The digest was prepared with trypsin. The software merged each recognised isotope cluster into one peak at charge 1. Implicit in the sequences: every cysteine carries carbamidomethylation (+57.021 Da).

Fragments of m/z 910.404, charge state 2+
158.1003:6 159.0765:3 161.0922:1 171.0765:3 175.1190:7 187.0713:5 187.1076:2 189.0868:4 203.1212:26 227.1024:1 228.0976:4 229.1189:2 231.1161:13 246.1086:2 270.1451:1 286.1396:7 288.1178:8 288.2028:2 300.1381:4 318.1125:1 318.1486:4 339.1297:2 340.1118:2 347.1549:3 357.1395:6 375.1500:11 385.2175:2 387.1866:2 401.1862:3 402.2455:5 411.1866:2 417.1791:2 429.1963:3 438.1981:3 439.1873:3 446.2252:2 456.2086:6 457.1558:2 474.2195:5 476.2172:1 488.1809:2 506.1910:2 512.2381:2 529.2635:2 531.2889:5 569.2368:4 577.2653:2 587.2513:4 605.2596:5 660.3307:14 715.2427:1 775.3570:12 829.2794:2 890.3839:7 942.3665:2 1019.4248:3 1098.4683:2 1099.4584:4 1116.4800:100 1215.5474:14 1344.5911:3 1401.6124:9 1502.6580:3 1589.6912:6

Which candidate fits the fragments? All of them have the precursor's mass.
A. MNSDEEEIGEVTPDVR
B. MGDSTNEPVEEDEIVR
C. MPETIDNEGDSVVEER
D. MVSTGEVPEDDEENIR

MVSTGEVPEDDEENIR, listed as D. Matched b and y ions stand at 1 for A, 1 for B, 1 for C and 18 for D.

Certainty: very high
Identified fragments:
mz,ion
159.0765,TG internal
161.0922,ST-CO internal
171.0765,ST-H2O internal
175.1190,y1
187.0713,GE internal
187.1076,VS internal
189.0868,ST internal
203.1212,a2
227.1024,PE internal
228.0976,STG-H2O internal
229.1189,EV internal
231.1161,b2
246.1086,STG internal
286.1396,GEV internal
288.1178,TGE internal
288.2028,y2
300.1381,b3-H2O
318.1486,b3
375.1500,STGE internal
385.2175,y3-NH3
387.1866,TGEV internal
401.1862,b4-H2O
402.2455,y3
457.1558,PEDD internal
476.2172,b5
531.2889,y4
577.2653,a6
587.2513,b6-H2O
605.2596,b6
660.3307,y5
715.2427,PEDDEE internal
775.3570,y6
890.3839,y7
1019.4248,y8
1098.4683,y9-H2O
1099.4584,y9-NH3
1116.4800,y9
1215.5474,y10
1344.5911,y11
1401.6124,y12
1502.6580,y13
1589.6912,y14